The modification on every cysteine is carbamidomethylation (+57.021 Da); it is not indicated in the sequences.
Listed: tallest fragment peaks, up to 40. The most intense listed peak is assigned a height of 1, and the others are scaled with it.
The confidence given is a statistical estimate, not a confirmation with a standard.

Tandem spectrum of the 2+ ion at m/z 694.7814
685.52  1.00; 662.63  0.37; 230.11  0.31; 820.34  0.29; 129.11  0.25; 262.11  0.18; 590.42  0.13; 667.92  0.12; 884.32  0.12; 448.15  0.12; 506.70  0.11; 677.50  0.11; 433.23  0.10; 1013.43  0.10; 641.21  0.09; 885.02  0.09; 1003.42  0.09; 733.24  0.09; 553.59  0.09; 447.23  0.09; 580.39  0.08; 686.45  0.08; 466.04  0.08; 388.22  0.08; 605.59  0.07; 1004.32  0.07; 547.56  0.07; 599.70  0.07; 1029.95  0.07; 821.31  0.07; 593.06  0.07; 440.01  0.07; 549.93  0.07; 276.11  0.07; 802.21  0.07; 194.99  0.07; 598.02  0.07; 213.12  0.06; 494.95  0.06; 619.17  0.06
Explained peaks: no ion series assigned
Matches: no confident match
Measured neutral mass: 1387.548 Da

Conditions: Source species: Plasmodium berghei anka. The sample: strain: ANKA. Fragment tolerance: 0.5 m/z.